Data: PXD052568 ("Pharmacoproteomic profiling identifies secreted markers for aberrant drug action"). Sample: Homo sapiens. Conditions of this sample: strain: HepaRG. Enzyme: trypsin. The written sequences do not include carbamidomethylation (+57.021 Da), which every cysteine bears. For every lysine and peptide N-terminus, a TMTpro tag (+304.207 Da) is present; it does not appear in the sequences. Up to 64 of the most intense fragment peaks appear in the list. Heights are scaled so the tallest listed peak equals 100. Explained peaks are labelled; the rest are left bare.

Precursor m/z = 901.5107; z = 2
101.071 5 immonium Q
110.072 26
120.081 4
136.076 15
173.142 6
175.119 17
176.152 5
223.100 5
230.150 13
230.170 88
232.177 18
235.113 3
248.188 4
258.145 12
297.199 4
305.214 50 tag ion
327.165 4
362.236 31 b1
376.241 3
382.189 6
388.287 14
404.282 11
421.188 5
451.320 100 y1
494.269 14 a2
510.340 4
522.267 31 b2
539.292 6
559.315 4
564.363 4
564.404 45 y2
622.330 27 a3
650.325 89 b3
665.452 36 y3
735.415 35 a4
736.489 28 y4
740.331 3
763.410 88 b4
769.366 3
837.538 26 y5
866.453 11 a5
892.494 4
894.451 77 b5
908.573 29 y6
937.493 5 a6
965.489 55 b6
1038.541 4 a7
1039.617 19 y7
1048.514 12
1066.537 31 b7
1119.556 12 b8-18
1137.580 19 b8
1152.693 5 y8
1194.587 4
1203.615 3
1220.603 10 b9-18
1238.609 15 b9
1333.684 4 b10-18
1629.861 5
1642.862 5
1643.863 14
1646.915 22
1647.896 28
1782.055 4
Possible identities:
  GCQLMATATLK: 99%
Mods: only the fixed ones
Elemental formula: C65[13C]14H138N16[15N]4O22S2
Calculated mass: 1801.0087 Da
Error: -1.0 ppm
Intensity explained: 70%
Cleavages seen: 10 of 10
From protein: Serine/threonine-protein kinase MRCK beta (CDC42BPB, Q9Y5S2)
Protein positions: 1327-1337
Species: Homo sapiens
Residues the ladder does not order: none